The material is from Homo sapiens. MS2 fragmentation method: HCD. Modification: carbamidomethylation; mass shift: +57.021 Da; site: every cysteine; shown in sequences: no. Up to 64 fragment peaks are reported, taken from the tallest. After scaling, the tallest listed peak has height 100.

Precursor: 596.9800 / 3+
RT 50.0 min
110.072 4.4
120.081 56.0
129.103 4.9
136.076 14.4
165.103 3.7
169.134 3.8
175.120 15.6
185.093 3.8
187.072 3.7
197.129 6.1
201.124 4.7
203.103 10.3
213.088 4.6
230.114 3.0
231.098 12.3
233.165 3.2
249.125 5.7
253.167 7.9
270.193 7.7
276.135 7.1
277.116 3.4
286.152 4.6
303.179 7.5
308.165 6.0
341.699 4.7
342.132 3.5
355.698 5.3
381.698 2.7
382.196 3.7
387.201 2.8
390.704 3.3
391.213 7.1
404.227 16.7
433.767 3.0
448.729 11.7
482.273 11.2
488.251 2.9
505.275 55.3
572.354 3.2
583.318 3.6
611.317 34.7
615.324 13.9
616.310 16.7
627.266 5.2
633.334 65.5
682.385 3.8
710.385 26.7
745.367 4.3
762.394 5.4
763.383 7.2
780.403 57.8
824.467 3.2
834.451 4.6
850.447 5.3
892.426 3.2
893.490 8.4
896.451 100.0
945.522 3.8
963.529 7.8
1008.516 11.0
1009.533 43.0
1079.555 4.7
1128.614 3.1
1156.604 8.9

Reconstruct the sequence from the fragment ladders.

The precursor appears at m/z 596.9800 with charge 3+; its neutral mass is 1787.918 Da.

Here is the y series, read from the C-terminus and starting from water plus a proton (19.018):
y1 175.120: +156.102 = R
y2 303.179: +128.059 = Q
y3 404.227: +101.048 = T
y4 505.275: +101.048 = T
y5 633.334: +128.059 = Q
y6 780.403: +147.069 = F
y7 893.490: +113.087 = L/I
y8 1008.516: +115.026 = D
y9 1079.555: +71.039 = A
Spacing between the final y ion and MH+: 709.37 = residues not identified by this step

b ions: N-terminus first, starting mass one proton (1.007):
b2 270.193: +269.186 = a gap that could be L/I + R
b4 482.273: +212.080 = a gap that could be D + P
b5 611.317: +129.044 = E
b6 710.385: +99.068 = V
b ion 896.451: +186.066 = a gap that could be W, or A + D, or E + G
b ion 1009.533: +113.082 = L/I
b ion 1156.604: +147.071 = F

So far the sequence reads [gap 269.186][gap 212.080]EVADLFQTTQR, with masses in place of the unread parts. L stands for leucine or isoleucine, which have the same mass.

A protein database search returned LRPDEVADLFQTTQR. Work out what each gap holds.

LR weighs 269.185, for the gap of 269.186.
PD weighs 212.080, for the gap of 212.080.
The peptide's calculated mass is 1787.917 Da.

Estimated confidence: firm
Fragment matches:
y1	175.120
y2	303.179
y3	404.227
y4	505.275
y5	633.334
y6	780.403
y6^2	390.704
y7	893.490
y8	1008.516
y9	1079.555
b2	270.193
b4	482.273
b5	611.317
b6	710.385
b6^2	355.698
b7^2	391.213
b8	896.451
b8^2	448.729
b9	1009.533
b10	1156.604
y2-NH3	286.152
y3-NH3	387.201
y4-NH3	488.251
y5-H2O	615.324
y5-NH3	616.310
y5-H2O^2	308.165
y6-H2O	762.394
y6-NH3	763.383
y6-H2O^2	381.698
y6-NH3^2	382.196
b2-NH3	253.167
a5	583.318
a10	1128.614
int(PD-CO)	185.093
int(AD)	187.072
int(TT)	203.103
int(PD)	213.088
int(QT)	230.114
int(FQ)	276.135
int(PDE)	342.132
int(PDEVAD)	627.266
immonium F	120.081